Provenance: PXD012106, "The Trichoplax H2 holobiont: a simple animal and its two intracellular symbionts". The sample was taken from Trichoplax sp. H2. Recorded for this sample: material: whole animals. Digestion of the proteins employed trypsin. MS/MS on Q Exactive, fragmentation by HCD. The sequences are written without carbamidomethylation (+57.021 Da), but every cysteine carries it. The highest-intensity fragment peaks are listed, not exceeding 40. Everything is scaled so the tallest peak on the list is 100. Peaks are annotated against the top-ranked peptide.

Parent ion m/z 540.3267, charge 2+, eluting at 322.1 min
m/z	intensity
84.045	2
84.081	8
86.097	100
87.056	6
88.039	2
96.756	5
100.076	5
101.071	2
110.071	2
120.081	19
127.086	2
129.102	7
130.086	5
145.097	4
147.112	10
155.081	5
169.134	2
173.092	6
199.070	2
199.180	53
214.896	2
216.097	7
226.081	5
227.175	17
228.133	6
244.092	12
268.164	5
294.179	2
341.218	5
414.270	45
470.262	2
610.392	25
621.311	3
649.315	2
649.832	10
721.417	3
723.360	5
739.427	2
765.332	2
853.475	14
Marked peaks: 147.11 y1 | 414.27 y4 | 610.39 y6 | 739.43 y7 | 853.48 y8 | 227.18 b2 | 341.22 b3 | 470.26 b4 | 129.10 y1-H2O | 130.09 y1-NH3 | 721.42 y7-H2O | 199.18 a2 | 127.09 PG-CO internal | 155.08 PG internal | 216.10 NE-CO internal | 226.08 NE-H2O internal | 228.13 LN internal | 244.09 NE internal | 268.16 PGI internal | 294.18 PVP internal | 84.05 imm. E-H2O | 84.08 imm. K-NH3 | 86.10 imm. L/I | 87.06 imm. N
Sequence: LLNEPVPGIK [0.99]
Modifications: none | Chemical formula: C50H86N12O14 | Precursor error: +0.2 ppm | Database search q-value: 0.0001 | From protein: UBC core domain-containing protein (TRIADDRAFT_37524, B3RUZ6) | Protein positions: 16-25 | Order not fixed by the main ion series: P5-V6, P7-I9